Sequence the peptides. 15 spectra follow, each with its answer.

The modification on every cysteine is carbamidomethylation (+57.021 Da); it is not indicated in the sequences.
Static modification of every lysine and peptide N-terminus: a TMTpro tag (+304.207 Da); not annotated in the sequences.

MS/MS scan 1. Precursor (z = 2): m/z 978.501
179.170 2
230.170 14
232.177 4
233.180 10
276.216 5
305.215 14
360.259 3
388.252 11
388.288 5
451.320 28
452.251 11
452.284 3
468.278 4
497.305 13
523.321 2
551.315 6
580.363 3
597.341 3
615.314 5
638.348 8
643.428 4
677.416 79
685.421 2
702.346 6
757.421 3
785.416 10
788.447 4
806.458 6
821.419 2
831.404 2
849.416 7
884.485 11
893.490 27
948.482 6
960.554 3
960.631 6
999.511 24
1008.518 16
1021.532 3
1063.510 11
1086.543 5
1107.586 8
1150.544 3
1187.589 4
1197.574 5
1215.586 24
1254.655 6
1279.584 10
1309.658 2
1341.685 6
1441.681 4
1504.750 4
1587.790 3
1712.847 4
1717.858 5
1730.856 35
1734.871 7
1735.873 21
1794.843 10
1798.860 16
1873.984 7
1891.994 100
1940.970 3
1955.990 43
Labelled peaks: 677.42 y_3, 1955.99 p, 451.32 y_1, 893.49 y_5, 1215.59 b_8-CH4SO, 999.51 b_6-CH4SO, 1008.52 y_6, 305.22 intact tag, 884.49 b_5-CH4SO, 452.25 b_1, 1063.51 b_6, 1279.58 b_8, 785.42 b_4-CH4SO, 1107.59 y_7, 638.35 b_3-CH4SO, 849.42 b_4, 806.46 y_4, 948.48 b_5, 702.35 b_3, 1254.66 y_8, 1341.69 y_9, 551.32 b_2-CH4SO, 1086.54 b_7-CH4SO, 615.31 b_2, 1504.75 y_10, 1441.68 b_10-CH4SO, 788.45 y_4-H2O, 1150.54 b_7, 580.36 y_2, 831.40 b_4-H2O, 821.42 a_4
Best candidate: M(+15.99)YSFVDSEPEK 99%
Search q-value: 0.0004
Protein: Leucyl-cystinyl aminopeptidase (LNPEP, A0A9F2QXR8)
Residues whose order the peaks leave open: none

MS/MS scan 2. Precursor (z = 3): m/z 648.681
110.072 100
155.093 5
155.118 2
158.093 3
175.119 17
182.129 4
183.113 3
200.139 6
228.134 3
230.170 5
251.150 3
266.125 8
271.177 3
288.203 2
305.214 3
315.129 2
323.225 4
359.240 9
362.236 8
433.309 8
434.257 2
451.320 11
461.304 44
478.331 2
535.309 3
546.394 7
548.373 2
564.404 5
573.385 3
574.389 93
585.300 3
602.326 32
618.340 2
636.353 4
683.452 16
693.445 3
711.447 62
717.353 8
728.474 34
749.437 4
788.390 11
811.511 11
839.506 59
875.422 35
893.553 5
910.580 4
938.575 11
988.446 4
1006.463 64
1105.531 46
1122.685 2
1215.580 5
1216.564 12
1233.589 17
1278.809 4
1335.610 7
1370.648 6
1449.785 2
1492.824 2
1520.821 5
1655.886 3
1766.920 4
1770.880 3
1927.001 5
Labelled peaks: 110.07 imm H, 574.39 b_3, 1006.46 y_9, 711.45 b_4, 839.51 b_5, 1105.53 y_10, 461.30 b_2, 875.42 y_8, 602.33 y_5, 175.12 y_1, 1233.59 y_11, 683.45 a_4, 1216.56 y_11-NH3, 788.39 y_7, 811.51 a_5, 938.58 b_6, 359.24 y_3, 362.24 b_1, 433.31 a_2, 717.35 y_6, 266.13 internal-HQ, 546.39 a_3, 200.14 internal-QV-CO, 1370.65 y_12, 1215.58 y_11-H2O, 910.58 a_6, 988.45 y_9-H2O, 585.30 y_5-NH3, 158.09 y_1-NH3, 228.13 internal-QV, 305.21 intact tag, 251.15 internal-LH, 271.18 y_2-NH3, 535.31 b_7++, 315.13 internal-NEA, 288.20 y_2
Best candidate: GVLHQVMSADNEALR 99%
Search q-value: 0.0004
Protein: DnaJ homolog subfamily C member 11 (DNAJC11, A0A9F2NHR2)
Residues whose order the peaks leave open: N11-E12

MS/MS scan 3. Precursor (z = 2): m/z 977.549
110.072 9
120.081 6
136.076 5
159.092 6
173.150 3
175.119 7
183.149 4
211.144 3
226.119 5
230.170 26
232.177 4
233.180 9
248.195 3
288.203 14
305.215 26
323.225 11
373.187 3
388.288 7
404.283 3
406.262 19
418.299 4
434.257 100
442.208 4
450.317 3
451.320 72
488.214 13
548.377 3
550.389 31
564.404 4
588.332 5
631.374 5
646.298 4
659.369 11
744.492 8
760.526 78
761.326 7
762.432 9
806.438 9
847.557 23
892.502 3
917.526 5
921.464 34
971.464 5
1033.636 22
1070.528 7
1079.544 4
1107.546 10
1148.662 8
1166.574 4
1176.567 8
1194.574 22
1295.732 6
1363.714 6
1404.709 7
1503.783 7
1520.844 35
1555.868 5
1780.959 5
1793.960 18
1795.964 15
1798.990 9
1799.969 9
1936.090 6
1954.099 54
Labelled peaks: 434.26 b_1, 760.53 y_4, 451.32 y_1, 1954.10 p, 1520.84 y_11, 921.46 b_6, 550.39 y_2, 305.22 intact tag, 847.56 y_5, 1033.64 y_6, 1194.57 b_8, 406.26 a_1, 488.21 internal-PGAFD, 659.37 b_4, 1107.55 b_7, 806.44 b_5, 1148.66 y_7, 1176.57 b_8-H2O, 1404.71 b_10, 1503.78 b_11, 120.08 imm F, 159.09 imm W, 1295.73 y_8, 631.37 a_4, 588.33 b_3, 226.12 internal-PGA, 183.15 internal-PI-CO, 1166.57 a_8, 1079.54 a_7, 211.14 internal-PI, 373.19 internal-PGAF
Best candidate: EPGAFDWSPIVK 99%
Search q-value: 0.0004
Protein: Nicotinamide N-methyltransferase-like (LOC103060931, A0A9F2RE12)
Residues whose order the peaks leave open: P2-G3, P9-I10

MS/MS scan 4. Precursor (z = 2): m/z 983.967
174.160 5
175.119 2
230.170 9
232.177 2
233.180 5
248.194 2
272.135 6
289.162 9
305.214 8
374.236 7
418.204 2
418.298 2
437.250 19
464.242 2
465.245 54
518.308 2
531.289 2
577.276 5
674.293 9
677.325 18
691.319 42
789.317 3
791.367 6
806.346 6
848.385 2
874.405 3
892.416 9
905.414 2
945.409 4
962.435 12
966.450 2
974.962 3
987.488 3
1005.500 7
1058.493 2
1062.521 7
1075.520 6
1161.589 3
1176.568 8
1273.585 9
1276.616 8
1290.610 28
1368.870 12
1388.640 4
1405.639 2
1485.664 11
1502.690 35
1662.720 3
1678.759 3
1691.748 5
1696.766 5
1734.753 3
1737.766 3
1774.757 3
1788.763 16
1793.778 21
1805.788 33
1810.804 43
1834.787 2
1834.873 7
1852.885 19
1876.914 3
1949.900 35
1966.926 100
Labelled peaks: 1966.93 p, 465.25 b_1, 691.32 y_5, 1502.69 y_13, 1290.61 y_11, 437.25 a_1, 677.33 b_3, 962.44 y_8, 1485.66 y_13-NH3, 1273.59 y_11-NH3, 674.29 y_5-NH3, 892.42 b_5, 289.16 y_2, 1276.62 b_9, 305.21 intact tag, 1176.57 y_10, 1062.52 b_7, 1005.50 b_6, 1834.87 b_13, 791.37 b_4, 272.14 y_2-NH3, 806.35 y_6, 1075.52 y_9, 945.41 y_8-NH3, 1161.59 b_8, 987.49 b_6-H2O, 874.41 b_5-H2O, 1678.76 b_12, 974.96 p-H2O++, 789.32 y_6-NH3, 418.20 y_3, 531.29 y_4, 1405.64 y_12, 1058.49 y_9-NH3, 905.41 y_7
Best candidate: CPDNTIGVDCLERN 99%
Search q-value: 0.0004
Protein: Nidogen-1 (NID1, A0A9F2R418)
Residues whose order the peaks leave open: none

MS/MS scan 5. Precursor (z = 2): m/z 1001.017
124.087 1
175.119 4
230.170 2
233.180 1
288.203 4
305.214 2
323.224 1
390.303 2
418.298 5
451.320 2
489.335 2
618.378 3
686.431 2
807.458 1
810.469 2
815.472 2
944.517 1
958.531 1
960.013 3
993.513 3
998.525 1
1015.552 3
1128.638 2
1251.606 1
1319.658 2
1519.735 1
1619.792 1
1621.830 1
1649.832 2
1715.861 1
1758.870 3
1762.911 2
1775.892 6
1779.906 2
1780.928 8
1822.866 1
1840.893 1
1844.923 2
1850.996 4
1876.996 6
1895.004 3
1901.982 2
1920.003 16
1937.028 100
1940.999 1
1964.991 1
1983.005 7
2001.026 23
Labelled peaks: 2001.03 p, 418.30 b_1, 288.20 y_2, 175.12 y_1, 618.38 b_3, 390.30 a_1, 1762.91 b_12-CH4SO, 305.21 intact tag, 1319.66 y_10-CH4SO, 686.43 y_5, 1649.83 b_11-CH4SO, 815.47 y_6, 489.34 b_2, 944.52 y_7, 1519.74 y_12-CH4SO, 1251.61 b_8-CH4SO
Best candidate: IAEM(+15.99)YEEELRELR 90%
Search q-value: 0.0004
Protein: Desmin (DES, A0A9F2KTA2)
Residues whose order the peaks leave open: M4-E6, L9-E11

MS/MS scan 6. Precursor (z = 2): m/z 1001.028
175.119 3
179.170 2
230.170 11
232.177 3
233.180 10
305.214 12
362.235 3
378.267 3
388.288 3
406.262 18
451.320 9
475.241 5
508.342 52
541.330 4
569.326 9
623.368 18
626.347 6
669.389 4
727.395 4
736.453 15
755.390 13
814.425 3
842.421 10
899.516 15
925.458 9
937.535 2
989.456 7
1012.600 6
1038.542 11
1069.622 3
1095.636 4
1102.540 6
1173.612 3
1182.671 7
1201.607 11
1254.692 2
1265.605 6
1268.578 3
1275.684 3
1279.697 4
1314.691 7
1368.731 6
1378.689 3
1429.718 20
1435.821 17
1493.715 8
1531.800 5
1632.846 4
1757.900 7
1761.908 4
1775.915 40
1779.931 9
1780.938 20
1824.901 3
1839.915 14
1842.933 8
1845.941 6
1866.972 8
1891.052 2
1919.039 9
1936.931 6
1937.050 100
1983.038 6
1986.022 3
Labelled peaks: 508.34 y_2, 1429.72 b_10-CH4SO, 406.26 b_1, 623.37 y_3, 736.45 y_4, 899.52 y_5, 755.39 b_4, 305.21 intact tag, 1038.54 b_7-CH4SO, 1201.61 b_8-CH4SO, 842.42 b_5, 569.33 b_2, 925.46 b_6-CH4SO, 451.32 y_1, 1493.72 b_10, 1182.67 y_8-CH4SO, 989.46 b_6, 1314.69 b_9-CH4SO, 1012.60 y_6, 1265.61 b_8, 626.35 b_3, 1102.54 b_7, 1368.73 y_10-CH4SO, 1531.80 y_11-CH4SO, 1095.64 y_7-CH4SO, 541.33 a_2, 727.40 a_4, 1378.69 b_9, 378.27 a_1, 814.43 a_5
Best candidate: TYGESM(+15.99)LYLDGK 99%
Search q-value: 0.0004
Protein: Acyl-coenzyme A thioesterase 9, mitochondrial isoform X1 (ACOT9, A0A9F2R537)
Residues whose order the peaks leave open: none

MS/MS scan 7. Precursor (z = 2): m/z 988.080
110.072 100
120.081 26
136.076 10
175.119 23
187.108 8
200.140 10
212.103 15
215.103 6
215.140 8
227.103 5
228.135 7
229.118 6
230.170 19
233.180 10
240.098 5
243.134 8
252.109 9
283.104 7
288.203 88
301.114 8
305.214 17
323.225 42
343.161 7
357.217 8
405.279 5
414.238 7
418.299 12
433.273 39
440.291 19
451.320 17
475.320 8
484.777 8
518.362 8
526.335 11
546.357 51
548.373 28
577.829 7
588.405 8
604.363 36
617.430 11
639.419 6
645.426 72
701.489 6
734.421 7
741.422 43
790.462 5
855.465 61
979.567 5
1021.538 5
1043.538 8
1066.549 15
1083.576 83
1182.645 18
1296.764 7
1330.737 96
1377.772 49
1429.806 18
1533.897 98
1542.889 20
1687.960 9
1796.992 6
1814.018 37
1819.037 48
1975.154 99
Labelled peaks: 1975.15 p, 1330.74 y_12, 288.20 y_2, 645.43 b_3, 546.36 b_2, 433.27 b_1, 120.08 imm F, 175.12 y_1, 1542.89 y_14, 1429.81 y_13, 305.21 intact tag, 617.43 a_3, 1687.96 b_13, 518.36 a_2, 734.42 y_6, 405.28 a_1, 979.57 p-NH3++
Best candidate: QLVPLGLSEFALDIR 90%
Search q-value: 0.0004
Protein: Peptidyl-glycine alpha-amidating monooxygenase isoform X1 (PAM, A0A9F5N2Q2)
Residues whose order the peaks leave open: P4-E9, F10-D13

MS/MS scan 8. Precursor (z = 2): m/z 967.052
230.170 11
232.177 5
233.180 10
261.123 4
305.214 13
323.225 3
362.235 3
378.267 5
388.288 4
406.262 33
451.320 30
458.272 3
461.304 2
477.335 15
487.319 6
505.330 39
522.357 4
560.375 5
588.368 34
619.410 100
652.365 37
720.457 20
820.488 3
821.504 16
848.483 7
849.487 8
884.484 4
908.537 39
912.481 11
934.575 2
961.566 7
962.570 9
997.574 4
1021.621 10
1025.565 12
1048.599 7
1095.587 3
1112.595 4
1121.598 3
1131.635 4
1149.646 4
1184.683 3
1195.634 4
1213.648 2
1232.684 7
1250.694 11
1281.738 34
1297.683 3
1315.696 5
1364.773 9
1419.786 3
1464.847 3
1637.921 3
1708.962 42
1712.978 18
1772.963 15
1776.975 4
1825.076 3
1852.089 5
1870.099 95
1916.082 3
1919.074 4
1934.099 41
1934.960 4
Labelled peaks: 619.41 y_3, 908.54 y_6, 505.33 b_2, 652.37 b_3, 588.37 b_3-CH4SO, 1281.74 y_9, 406.26 b_1, 451.32 y_1, 720.46 y_4, 821.50 y_5, 477.34 a_2, 305.21 intact tag, 1025.57 b_6, 912.48 b_5, 1250.69 b_9-CH4SO, 1021.62 y_7, 1364.77 y_10-CH4SO, 1048.60 b_7-CH4SO, 848.48 b_5-CH4SO, 961.57 b_6-CH4SO, 487.32 b_2-H2O, 378.27 a_1, 1149.65 b_8-CH4SO, 522.36 y_2, 1112.60 b_7, 1195.63 b_8-H2O, 997.57 a_6, 884.48 a_5, 261.12 internal-PY, 1184.68 y_8, 1213.65 b_8
Best candidate: TVM(+15.99)PYISTTPAK 99%
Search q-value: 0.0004
Protein: Integrin beta (ITGB1, A0A9F2R471)
Residues whose order the peaks leave open: none

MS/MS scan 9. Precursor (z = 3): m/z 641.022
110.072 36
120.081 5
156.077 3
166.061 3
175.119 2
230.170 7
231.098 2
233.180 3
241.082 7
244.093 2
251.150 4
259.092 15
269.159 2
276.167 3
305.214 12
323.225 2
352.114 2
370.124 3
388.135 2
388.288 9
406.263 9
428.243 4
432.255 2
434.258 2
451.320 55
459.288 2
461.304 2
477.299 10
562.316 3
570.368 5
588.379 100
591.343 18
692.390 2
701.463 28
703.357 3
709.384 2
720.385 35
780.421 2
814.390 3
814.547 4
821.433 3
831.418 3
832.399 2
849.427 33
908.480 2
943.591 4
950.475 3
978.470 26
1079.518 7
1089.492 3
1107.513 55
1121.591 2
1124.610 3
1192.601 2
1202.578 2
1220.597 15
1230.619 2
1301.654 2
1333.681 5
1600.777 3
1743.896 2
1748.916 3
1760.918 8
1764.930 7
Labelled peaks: 588.38 y_2, 1107.51 b_7, 451.32 y_1, 110.07 imm H, 720.39 b_4, 849.43 b_5, 701.46 y_3, 978.47 b_6, 591.34 b_3, 1220.60 b_8, 259.09 internal-EE, 305.21 intact tag, 477.30 b_2, 406.26 b_1, 241.08 internal-EE-H2O, 1079.52 a_7, 570.37 y_2-H2O, 1333.68 b_9, 251.15 internal-IH, 814.55 y_4, 943.59 y_5, 1089.49 b_7-H2O, 703.36 b_4-NH3, 950.48 a_6, 370.12 internal-EEE-H2O, 821.43 a_5, 831.42 b_5-H2O, 692.39 a_4, 832.40 b_5-NH3, 1192.60 a_8, 388.14 internal-EEE, 1202.58 b_8-H2O, 244.09 internal-NE, 231.10 internal-EE-CO, 459.29 b_2-H2O
Best candidate: TANEEEEIIHK 99%
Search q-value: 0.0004
Protein: Protein-lysine N-trimethyltransferase SMYD5 (SMYD5, A0A9F5JC82)
Residues whose order the peaks leave open: none

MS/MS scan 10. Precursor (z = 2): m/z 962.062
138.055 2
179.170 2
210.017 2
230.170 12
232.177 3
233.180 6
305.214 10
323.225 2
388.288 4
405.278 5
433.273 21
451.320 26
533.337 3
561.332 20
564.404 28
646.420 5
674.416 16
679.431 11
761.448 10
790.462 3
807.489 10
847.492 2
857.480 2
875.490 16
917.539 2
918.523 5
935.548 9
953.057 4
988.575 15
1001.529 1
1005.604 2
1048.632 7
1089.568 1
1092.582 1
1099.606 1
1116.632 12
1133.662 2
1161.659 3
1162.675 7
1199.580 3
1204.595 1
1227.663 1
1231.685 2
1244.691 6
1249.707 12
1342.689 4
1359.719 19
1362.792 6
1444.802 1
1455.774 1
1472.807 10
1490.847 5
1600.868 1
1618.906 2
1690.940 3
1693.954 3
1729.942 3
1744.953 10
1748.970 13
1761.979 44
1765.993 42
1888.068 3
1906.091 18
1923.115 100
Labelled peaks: 1923.12 p, 564.40 y_2, 451.32 y_1, 433.27 b_1, 561.33 b_2, 1359.72 b_9, 674.42 b_3, 875.49 b_5, 988.58 b_6, 1249.71 y_8, 1116.63 b_7, 679.43 y_3, 305.21 intact tag, 807.49 y_4, 1472.81 b_10, 761.45 b_4, 935.55 y_5, 1048.63 y_6, 1162.68 y_7, 1362.79 y_9, 1244.69 b_8, 1490.85 y_10, 646.42 a_3, 405.28 a_1, 918.52 y_5-NH3, 1342.69 b_9-NH3, 953.06 p-H2O++, 533.34 a_2, 790.46 y_4-NH3, 917.54 y_5-H2O, 847.49 a_5, 1231.69 y_8-H2O, 857.48 b_5-H2O, 1099.61 b_7-NH3, 1444.80 a_10, 1227.66 b_8-NH3, 1455.77 b_10-NH3
Best candidate: QQLSNLQQDLK 99%
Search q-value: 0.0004
Protein: Autophagy-related protein 11-like (LOC103051993, A0A9F2R766)
Residues whose order the peaks leave open: none

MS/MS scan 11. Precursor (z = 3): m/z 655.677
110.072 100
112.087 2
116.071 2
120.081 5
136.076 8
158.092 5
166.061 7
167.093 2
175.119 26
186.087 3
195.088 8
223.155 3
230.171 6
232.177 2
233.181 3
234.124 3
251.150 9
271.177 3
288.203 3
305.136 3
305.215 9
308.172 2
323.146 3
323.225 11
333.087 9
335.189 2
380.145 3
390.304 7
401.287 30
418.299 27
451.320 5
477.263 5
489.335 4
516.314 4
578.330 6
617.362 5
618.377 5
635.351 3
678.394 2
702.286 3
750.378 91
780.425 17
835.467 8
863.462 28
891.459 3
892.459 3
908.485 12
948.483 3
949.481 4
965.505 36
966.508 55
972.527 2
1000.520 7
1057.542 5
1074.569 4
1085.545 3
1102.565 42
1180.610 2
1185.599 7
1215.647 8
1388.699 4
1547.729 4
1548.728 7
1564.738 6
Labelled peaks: 110.07 imm H, 750.38 b_4, 1102.57 y_9, 965.51 y_8, 401.29 y_3, 863.46 b_5, 418.30 b_1, 175.12 y_1, 780.43 y_6, 908.49 y_7, 251.15 internal-IH, 333.09 internal-CGD, 305.22 intact tag, 136.08 imm Y, 195.09 internal-HG, 1215.65 y_10, 835.47 a_5, 390.30 a_1, 1548.73 y_13 isotope, 1000.52 b_6, 1185.60 b_8, 1564.74 b_11, 578.33 b_2, 617.36 y_5, 158.09 y_1-NH3, 1057.54 b_7, 1547.73 y_13, 516.31 y_4, 223.16 internal-IH-CO, 635.35 b_3, 271.18 y_2-NH3, 186.09 internal-GQ, 288.20 y_2, 380.15 internal-YTD, 892.46 y_7-NH3 isotope, 891.46 y_7-NH3, 948.48 y_8-NH3, 323.15 internal-HGQ, 1085.55 y_9-NH3, 167.09 internal-HG-CO, 972.53 a_6, 112.09 imm R-NH3, 308.17 internal-IHG
Best candidate: ICGDIHGQYTDLLR 99%
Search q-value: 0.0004
Protein: Serine/threonine-protein phosphatase (PPP1CB, A0A9F2W8J1)
Residues whose order the peaks leave open: none

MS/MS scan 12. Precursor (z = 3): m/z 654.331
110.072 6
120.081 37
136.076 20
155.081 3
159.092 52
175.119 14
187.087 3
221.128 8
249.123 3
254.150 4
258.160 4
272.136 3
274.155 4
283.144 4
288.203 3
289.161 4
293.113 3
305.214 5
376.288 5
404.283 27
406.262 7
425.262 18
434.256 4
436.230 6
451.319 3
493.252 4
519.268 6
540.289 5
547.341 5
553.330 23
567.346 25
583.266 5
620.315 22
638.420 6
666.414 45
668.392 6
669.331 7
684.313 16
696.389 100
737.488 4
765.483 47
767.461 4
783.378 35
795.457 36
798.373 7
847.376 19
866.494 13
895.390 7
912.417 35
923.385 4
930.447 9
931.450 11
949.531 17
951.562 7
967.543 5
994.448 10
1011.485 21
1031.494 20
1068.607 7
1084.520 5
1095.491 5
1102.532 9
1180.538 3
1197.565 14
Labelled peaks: 696.39 b_3, 120.08 imm F, 795.46 b_4, 783.38 y_6-CH4SO, 404.28 b_1, 567.35 b_2, 620.32 y_5-CH4SO, 136.08 imm Y, 1031.49 y_8-CH4SO, 847.38 y_6, 949.53 b_6-H2O, 684.31 y_5, 175.12 y_1, 866.49 b_5, 994.45 y_7, 1102.53 y_9-CH4SO, 930.45 y_7-CH4SO, 221.13 internal-TF-CO, 519.27 y_4-CH4SO, 668.39 a_3, 436.23 y_3, 1095.49 y_8, 376.29 a_1, 583.27 y_4, 967.54 b_6, 305.21 intact tag, 767.46 a_4, 289.16 y_2, 272.14 y_2-NH3, 249.12 internal-TF, 293.11 internal-YE
Best candidate: VYEVATFYTM(+15.99)FNR 99%
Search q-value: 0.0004
Protein: NADH dehydrogenase [ubiquinone] flavoprotein 2, mitochondrial isoform X1 (LOC103066080, A0A9F2WDI3)
Residues whose order the peaks leave open: none

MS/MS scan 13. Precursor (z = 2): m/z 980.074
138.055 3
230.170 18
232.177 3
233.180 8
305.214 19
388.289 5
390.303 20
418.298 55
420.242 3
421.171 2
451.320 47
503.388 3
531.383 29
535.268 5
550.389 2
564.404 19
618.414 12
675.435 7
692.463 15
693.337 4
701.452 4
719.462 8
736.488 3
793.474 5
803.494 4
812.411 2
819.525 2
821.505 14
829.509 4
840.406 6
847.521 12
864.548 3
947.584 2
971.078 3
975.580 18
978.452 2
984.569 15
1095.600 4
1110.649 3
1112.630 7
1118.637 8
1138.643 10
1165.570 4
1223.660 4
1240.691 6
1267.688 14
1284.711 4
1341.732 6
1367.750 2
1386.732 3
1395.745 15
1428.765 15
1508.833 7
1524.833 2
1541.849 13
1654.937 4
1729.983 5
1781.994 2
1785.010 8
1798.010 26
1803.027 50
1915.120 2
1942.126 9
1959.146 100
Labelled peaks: 1959.15 p, 418.30 b_1, 451.32 y_1, 531.38 b_2, 390.30 a_1, 305.21 intact tag, 564.40 y_2, 975.58 b_6, 1428.77 y_9, 1395.75 b_9, 984.57 y_5, 692.46 y_3, 1267.69 b_8, 821.51 y_4, 1541.85 y_10, 618.41 b_3, 847.52 b_5, 1138.64 b_7, 719.46 b_4, 1112.63 y_6, 1508.83 b_10, 675.44 y_3-NH3, 1240.69 y_7, 1341.73 y_8, 1095.60 y_6-NH3, 701.45 b_4-H2O, 829.51 b_5-H2O, 803.49 y_4-H2O, 1223.66 y_7-NH3, 971.08 p-H2O++, 1110.65 a_7, 503.39 a_2, 947.58 a_6, 1367.75 a_9, 819.53 a_5, 1524.83 y_10-NH3, 421.17 internal-QYE
Best candidate: IISTQQYEQLK 99%
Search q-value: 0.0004
Protein: Plectin isoform X1 (LOC103048428, A0A9F3QTW4)
Residues whose order the peaks leave open: none

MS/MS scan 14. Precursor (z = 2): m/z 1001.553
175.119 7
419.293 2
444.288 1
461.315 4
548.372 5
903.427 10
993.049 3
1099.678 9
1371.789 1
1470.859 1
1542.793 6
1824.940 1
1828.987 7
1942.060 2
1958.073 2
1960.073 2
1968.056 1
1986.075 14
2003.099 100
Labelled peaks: 903.43 y_9, 1099.68 b_7, 175.12 y_1, 461.32 b_1, 1371.79 b_11, 1470.86 b_12
Best candidate: RPVLLTDSGGAVNQDR 90%
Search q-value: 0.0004
Protein: Transforming growth factor beta-1-induced transcript 1 protein (TGFB1I1, A0A9F5MWV2)
Residues whose order the peaks leave open: P2-D7, S8-A11, N13-D15

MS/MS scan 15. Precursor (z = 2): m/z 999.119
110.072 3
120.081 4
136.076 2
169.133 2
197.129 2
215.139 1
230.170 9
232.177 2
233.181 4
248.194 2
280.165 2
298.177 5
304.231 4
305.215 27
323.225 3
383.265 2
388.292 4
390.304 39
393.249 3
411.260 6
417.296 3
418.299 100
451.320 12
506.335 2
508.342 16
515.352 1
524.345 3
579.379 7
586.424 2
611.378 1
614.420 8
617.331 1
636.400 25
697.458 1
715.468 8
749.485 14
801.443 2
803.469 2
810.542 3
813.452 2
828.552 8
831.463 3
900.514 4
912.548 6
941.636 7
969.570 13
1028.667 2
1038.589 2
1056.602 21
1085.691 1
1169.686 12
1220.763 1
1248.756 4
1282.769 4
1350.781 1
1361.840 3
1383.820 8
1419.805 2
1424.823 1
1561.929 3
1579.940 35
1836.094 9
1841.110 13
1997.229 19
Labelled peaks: 418.30 b_1, 390.30 a_1, 1579.94 y_13, 305.22 intact tag, 636.40 y_4, 1056.60 y_8, 1997.23 p, 508.34 y_2, 749.49 y_5, 969.57 y_7, 451.32 y_1, 1169.69 y_9, 1383.82 y_11, 828.55 b_5, 614.42 b_3, 715.47 b_4, 941.64 b_6, 579.38 y_3, 912.55 y_6, 411.26 internal-PVTI, 298.18 internal-PVT, 1282.77 y_10, 1248.76 b_9, 810.54 b_5-H2O, 524.35 internal-PVTII, 1561.93 y_13-H2O, 1361.84 b_10, 280.17 internal-PVT-H2O, 197.13 internal-PV, 1028.67 b_7, 169.13 internal-PV-CO, 1038.59 y_8-H2O, 586.42 a_3, 136.08 imm Y, 215.14 internal-TI, 611.38 internal-PVTIIS, 515.35 b_2, 1220.76 a_9, 1085.69 b_8, 697.46 b_4-H2O
Best candidate: IPVTIISGYLGAGK 99%
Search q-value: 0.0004
Protein: COBW domain-containing protein 1 isoform X1 (CBWD1, A0A9F2N3G0)
Residues whose order the peaks leave open: none

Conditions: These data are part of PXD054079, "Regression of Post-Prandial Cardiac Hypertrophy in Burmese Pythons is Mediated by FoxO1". Biological source: Python bivittatus. The peptides result from digestion with trypsin. Instrument | Q Exactive HF-X. Multiply charged fragments may be listed at their singly charged m/z, since the data were charge-deconvoluted.